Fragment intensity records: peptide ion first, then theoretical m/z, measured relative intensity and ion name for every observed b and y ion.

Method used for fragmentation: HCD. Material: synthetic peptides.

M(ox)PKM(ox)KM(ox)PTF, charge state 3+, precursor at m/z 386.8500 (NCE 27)
(166.086, 999) y1
(245.095, 43) b2
(260.617, 4) b4++
(267.134, 68) y2
(324.664, 12) b5++
(364.187, 62) y3
(373.190, 45) b3
(393.680, 6) y6++
(398.182, 45) b6++
(446.708, 41) b7++
(457.727, 50) y7++
(497.232, 207) b8++
(506.254, 295) y8++
(511.222, 12) y4
(520.226, 10) b4
(639.317, 20) y5
(648.321, 94) b5
(786.352, 22) y6
(795.356, 17) b6

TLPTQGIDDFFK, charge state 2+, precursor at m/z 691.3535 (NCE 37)
(147.113, 560) y1
(215.139, 345) b2
(294.181, 784) y2
(312.192, 14) b3
(392.697, 8) y6++
(441.250, 678) y3
(485.237, 19) y8++
(535.761, 23) y9++
(556.277, 569) y4
(584.288, 161) y10++
(671.304, 575) y5
(784.388, 157) y6
(841.409, 999) y7
(969.468, 194) y8
(1070.515, 622) y9
(1167.568, 297) y10

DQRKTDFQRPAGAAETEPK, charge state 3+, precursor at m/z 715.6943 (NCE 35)
(147.113, 198) y1
(244.093, 21) b2
(244.166, 999) y2
(315.172, 5) b5++
(373.208, 11) y3
(400.194, 31) b3
(474.256, 41) y4
(485.746, 6) y10++
(588.299, 49) b9++
(629.337, 84) b5
(672.344, 17) b11++
(701.360, 97) y13++
(736.374, 40) b13++
(744.363, 152) b6
(745.373, 51) y7
(771.892, 65) b14++
(802.394, 12) y8
(809.397, 13) y15++
(836.414, 137) b15++
(873.431, 74) y9
(873.444, 74) y16++
(886.937, 61) b16++
(951.459, 385) b17++
(970.484, 33) y10

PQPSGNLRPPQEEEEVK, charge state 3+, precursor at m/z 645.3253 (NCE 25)
(147.113, 13) y1
(226.119, 344) b2
(246.181, 27) y2
(542.761, 5) y9++
(620.812, 7) y10++
(633.309, 8) y5
(677.354, 5) y11++
(734.376, 5) y12++
(762.886, 13) y13++
(806.402, 17) y14++
(844.897, 25) b15++
(854.929, 999) y15++
(894.432, 9) b16++
(918.958, 9) y16++
(1084.516, 6) y9

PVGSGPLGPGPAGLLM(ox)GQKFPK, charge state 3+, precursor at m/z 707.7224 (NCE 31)
(147.113, 136) y1
(197.128, 369) b2
(244.166, 487) y2
(254.150, 186) b3
(341.182, 123) b4
(391.234, 175) y3
(398.203, 92) b5
(426.226, 30) y7++
(482.768, 79) y8++
(495.256, 52) b6
(519.329, 65) y4
(539.310, 29) y9++
(567.821, 49) y10++
(608.340, 127) b7
(651.866, 174) y12++
(665.362, 118) b8
(680.376, 115) y13++
(704.409, 182) y6
(728.903, 539) y14++
(757.413, 575) y15++
(813.955, 79) y16++
(819.436, 201) b10
(851.444, 178) y7
(862.482, 473) y17++
(890.993, 359) y18++
(934.509, 220) y19++
(939.501, 113) b20++
(963.019, 999) y20++
(964.528, 167) y8
(987.526, 37) b12
(1012.554, 217) y21++
(1044.547, 179) b13
(1077.613, 34) y9
(1134.634, 139) y10
(1157.631, 99) b14
(1205.671, 40) y11
(1270.715, 55) b15
(1302.724, 76) y12
(1456.798, 102) y14
(1513.820, 51) y15